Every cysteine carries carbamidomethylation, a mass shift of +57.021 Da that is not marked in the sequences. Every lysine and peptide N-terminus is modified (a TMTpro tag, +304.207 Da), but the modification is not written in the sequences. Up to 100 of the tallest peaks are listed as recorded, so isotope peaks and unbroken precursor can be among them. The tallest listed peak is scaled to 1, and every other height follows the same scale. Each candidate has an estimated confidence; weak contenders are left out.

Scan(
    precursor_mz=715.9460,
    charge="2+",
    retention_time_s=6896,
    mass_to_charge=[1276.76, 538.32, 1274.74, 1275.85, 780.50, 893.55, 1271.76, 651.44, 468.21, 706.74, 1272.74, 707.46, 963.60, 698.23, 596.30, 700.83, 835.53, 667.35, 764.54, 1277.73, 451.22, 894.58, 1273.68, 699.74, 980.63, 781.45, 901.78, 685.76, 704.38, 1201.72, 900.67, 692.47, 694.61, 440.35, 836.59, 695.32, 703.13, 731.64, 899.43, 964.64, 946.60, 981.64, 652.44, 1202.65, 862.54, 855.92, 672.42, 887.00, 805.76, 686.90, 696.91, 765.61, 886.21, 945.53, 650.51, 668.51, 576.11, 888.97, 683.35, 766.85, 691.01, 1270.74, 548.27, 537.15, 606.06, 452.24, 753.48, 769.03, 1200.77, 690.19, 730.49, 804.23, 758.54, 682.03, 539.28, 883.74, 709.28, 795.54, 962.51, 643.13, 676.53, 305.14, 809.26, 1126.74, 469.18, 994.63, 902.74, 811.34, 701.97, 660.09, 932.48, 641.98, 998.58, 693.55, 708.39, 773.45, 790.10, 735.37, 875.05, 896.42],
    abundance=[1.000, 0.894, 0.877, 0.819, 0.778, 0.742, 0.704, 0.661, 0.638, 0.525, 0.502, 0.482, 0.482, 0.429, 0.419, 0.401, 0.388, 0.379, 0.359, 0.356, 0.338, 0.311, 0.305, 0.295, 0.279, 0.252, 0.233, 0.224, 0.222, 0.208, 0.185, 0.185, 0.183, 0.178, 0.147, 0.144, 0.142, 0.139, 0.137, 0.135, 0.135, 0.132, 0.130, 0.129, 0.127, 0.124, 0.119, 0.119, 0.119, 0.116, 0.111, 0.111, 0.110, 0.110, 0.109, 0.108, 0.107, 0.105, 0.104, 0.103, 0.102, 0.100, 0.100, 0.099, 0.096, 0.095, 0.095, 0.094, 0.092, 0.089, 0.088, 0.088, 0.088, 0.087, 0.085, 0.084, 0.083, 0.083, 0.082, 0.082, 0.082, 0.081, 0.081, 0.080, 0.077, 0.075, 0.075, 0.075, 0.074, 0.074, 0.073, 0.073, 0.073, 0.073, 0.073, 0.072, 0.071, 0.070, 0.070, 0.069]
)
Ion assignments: {"451.22": "y1 +K", "538.32": "y2 +S", "651.44": "y3 +L", "764.54": "y4 +L", "835.53": "y5 +A", "963.60": "y6 +Q", "468.21": "b1 +Y", "596.30": "b2 +Q", "667.35": "b3 +A", "780.50": "b4 +L", "893.55": "b5 +L", "980.63": "b6 +S", "946.60": "y6-NH3", "962.51": "b6-H2O", "440.35": "a1", "706.74": "precursor-H2O++", "452.24": "y1 M+1", "469.18": "b1 M+1", "539.28": "y2 M+1", "652.44": "y3 M+1", "668.51": "b3 M+1", "765.61": "y4 M+1", "781.45": "b4 M+1", "836.59": "y5 M+1", "894.58": "b5 M+1", "964.64": "y6 M+1", "981.64": "b6 M+1"}
Peptide: YQALLSK (confidence 99%)
Mods: only the fixed ones
Molecular formula: C54[13C]14H113N11[15N]4O17
Theoretical neutral mass: 1429.8790 Da
Precursor error: -1.1 ppm

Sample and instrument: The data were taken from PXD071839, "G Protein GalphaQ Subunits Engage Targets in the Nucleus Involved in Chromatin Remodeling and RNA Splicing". Organism of origin: Homo sapiens. The sample: strain: HEK293A; material: cells; extract: streptavidin pulldown of biotinylated proteins; multiplexed conditions: Galphaq(Q209L)-TurboID, Galphaq(wild type)-TurboID, TurboID-CaaX control. The proteins had been digested by trypsin. Instrument: Orbitrap Fusion; fragmentation: CID. The fragment scans are low resolution (about ±0.5 m/z).